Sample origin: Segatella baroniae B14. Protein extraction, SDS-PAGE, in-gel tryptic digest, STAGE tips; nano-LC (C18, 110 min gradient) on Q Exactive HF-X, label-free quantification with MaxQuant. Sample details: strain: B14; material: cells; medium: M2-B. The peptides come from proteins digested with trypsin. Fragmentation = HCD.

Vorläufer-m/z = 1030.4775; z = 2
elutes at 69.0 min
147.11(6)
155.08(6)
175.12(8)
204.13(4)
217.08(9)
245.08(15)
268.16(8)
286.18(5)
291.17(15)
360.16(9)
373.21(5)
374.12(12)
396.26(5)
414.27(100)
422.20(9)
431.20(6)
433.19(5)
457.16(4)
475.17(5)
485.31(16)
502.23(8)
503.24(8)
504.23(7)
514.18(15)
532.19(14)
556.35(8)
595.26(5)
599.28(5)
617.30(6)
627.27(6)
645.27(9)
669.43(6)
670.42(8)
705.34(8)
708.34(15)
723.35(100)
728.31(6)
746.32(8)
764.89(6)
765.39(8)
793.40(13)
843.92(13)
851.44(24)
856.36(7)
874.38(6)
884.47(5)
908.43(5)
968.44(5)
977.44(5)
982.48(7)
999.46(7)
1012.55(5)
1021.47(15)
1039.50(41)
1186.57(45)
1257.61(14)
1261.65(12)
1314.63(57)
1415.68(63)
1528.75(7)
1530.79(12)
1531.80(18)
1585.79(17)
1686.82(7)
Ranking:
- DEETGLTGAFGMKPGFMSGK 0.99
Formula: C89H138N22O30S2
Monoisotopic mass: 2058.9391 Da
Mass error: +0.7 ppm
Share of listed intensity explained: 68%
Bond coverage: 16 of 19
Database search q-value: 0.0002
Neutral mass: 2058.940 Da
Residues whose order the peaks leave open: D1-E2, P14-F16
Explained peaks: y1+ at 147.11, y2+ at 204.13, y3+ at 291.17, y4+ at 422.20, y7+ at 723.35, y8+ at 851.44, y9+ at 982.48, y10+ at 1039.50, y11+ at 1186.57, y12+ at 1257.61, y13+ at 1314.63, y14+ at 1415.68, y14++ at 708.34, y15+ at 1528.75, y15++ at 764.89, y16+ at 1585.79, y16++ at 793.40, y17+ at 1686.82, y17++ at 843.92, b2+ at 245.08, b3+ at 374.12, b4+ at 475.17, b5+ at 532.19, b6+ at 645.27, b7+ at 746.32, b9+ at 874.38, y7-H2O+ at 705.34, b4-H2O+ at 457.16, b5-H2O+ at 514.18, b6-H2O+ at 627.27, b7-H2O+ at 728.31, b9-H2O+ at 856.36, a2+ at 217.08, prec-H2O++ at 1021.47, internal PG at 155.08, internal TGLT at 373.21, y15++ 13C at 765.39